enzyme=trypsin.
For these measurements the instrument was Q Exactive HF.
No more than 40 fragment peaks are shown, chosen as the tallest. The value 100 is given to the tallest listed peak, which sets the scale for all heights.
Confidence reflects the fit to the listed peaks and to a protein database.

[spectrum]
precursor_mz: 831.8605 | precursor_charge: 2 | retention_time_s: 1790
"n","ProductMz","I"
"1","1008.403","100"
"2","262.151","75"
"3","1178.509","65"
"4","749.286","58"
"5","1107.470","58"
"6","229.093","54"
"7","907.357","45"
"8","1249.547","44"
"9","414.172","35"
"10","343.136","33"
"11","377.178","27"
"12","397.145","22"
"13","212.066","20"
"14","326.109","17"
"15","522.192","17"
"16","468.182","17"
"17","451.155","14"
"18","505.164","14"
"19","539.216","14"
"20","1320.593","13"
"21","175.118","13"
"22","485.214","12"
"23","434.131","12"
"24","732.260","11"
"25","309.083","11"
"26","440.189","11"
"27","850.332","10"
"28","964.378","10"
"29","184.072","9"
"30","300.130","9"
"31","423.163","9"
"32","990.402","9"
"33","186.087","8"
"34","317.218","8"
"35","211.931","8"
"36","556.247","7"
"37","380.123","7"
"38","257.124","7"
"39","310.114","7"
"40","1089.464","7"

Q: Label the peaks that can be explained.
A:
y9	1008.403
y2	262.151
y11	1178.509
y6	749.286
y10	1107.470
b2	229.093
y8	907.357
y12	1249.547
b4	414.172
b3	343.136
y3	377.178
b4-NH3	397.145
b2-NH3	212.066
b3-NH3	326.109
b5-NH3	468.182
b6-NH3	539.216
y13	1320.593
y1	175.118
b5	485.214
y6-NH3	732.260
y7	850.332
internal NNA	300.130
y9-H2O	990.402
internal NA	186.087
b6	556.247
internal NAA	257.124
y10-H2O	1089.464

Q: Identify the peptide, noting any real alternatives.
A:
1. NNNAAAVTGTPC[Carbamidomethyl]DDSR, near certain

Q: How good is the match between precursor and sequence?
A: The mass error is +0.1 ppm, as the calculated m/z is 831.8605.